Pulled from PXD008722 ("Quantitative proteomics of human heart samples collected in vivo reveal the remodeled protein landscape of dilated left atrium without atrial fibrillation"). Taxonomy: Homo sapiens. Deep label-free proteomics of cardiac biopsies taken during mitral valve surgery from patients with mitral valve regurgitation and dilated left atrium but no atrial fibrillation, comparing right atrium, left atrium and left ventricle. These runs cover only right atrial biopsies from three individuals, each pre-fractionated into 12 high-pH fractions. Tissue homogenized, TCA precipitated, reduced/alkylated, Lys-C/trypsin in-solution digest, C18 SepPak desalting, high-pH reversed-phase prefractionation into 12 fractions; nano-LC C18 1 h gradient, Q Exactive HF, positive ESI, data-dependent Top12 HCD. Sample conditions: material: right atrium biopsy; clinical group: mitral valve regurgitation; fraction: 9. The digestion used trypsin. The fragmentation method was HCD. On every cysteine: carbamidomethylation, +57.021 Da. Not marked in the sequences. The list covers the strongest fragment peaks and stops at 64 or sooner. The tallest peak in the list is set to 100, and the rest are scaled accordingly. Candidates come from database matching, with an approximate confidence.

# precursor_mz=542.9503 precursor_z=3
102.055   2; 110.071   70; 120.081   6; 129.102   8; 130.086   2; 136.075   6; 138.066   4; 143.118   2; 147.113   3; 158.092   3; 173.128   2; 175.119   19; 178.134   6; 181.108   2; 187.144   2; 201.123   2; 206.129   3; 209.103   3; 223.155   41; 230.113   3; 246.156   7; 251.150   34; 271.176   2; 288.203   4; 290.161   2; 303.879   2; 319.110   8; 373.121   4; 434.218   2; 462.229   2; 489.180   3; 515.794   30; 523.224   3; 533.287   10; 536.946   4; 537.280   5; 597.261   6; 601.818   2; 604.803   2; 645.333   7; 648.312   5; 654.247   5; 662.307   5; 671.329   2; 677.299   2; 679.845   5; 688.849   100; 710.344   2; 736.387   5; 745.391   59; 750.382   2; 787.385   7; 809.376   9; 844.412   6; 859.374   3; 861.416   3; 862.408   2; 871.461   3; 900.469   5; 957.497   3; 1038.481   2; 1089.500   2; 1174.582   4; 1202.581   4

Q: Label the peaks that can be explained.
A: y1 = 175.119, y2 = 288.203, y4 = 533.287, y5 = 648.312, y8++ = 515.794, y10++ = 601.818, y11++ = 645.333, y12++ = 688.849, y13++ = 745.391, b2 = 251.150, b6 = 597.261, b7 = 710.344, b11++ = 604.803, y1-NH3 = 158.092, y2-NH3 = 271.176, y6-NH3 = 787.385, y7-NH3 = 900.469, y12-H2O++ = 679.845, y13-H2O++ = 736.387, a2 = 223.155, parent-H2O+++ = 536.946, parent-NH3+++ = 537.280, internal LS-CO = 173.128, internal LS = 201.123, immonium H = 110.071

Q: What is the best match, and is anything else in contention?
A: HLSSGDLLRDNMLR
Match probability: 99%

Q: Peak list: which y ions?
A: y1, y2, y4, y5, y8, y10, y11, y12 and y13.